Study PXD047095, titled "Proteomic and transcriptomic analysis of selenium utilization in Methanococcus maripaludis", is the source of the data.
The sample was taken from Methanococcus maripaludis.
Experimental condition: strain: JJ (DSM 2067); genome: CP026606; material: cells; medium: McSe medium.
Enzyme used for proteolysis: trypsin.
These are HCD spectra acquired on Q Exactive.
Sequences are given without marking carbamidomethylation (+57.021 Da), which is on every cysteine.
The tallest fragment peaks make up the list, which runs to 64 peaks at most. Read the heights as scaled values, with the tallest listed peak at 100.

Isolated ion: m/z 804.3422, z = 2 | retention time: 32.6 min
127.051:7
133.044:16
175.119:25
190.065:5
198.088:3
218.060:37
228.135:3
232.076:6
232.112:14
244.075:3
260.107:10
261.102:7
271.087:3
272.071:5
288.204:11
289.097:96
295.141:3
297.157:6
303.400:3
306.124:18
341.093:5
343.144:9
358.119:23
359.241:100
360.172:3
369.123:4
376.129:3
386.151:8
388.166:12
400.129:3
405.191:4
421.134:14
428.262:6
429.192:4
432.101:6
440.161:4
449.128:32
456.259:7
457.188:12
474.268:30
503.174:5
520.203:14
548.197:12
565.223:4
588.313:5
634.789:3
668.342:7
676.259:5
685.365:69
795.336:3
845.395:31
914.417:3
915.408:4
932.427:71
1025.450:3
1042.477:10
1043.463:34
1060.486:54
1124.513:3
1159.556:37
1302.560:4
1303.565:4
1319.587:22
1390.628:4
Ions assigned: 359.24 y3; 289.10 b3; 932.43 y8; 685.37 y6; 1060.49 y9; 1159.56 y10; 218.06 b2; 1043.46 y9-NH3; 449.13 b4; 845.40 y7; 474.27 y4; 175.12 y1; 358.12 internal QSC-H2O; 1319.59 y11; 133.04 a1; 421.13 a4; 232.11 internal CV-CO; 520.20 a5; 388.17 internal CVQ; 548.20 b5; 288.20 y2; 1042.48 y9-H2O; 260.11 internal CV; 261.10 a3; 456.26 y4-H2O; 668.34 y6-NH3; 232.08 internal AC; 190.07 a2; 588.31 y5; 676.26 b6; 1390.63 y12; 915.41 y8-NH3; 1303.57 y11-NH3 iso1; 1302.56 y11-NH3; 795.34 parent-H2O²⁺; 914.42 y8-H2O; 228.14 internal VQ; 271.09 b3-H2O; 376.13 internal QSC
Sequence: CGACVQSCPNDALR, 0.99
Calculated monoisotopic mass: 1606.6650 Da | Intensity explained: 86% | Bond coverage: 12 of 13 | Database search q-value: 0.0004 | Observed mass: 1606.670 Da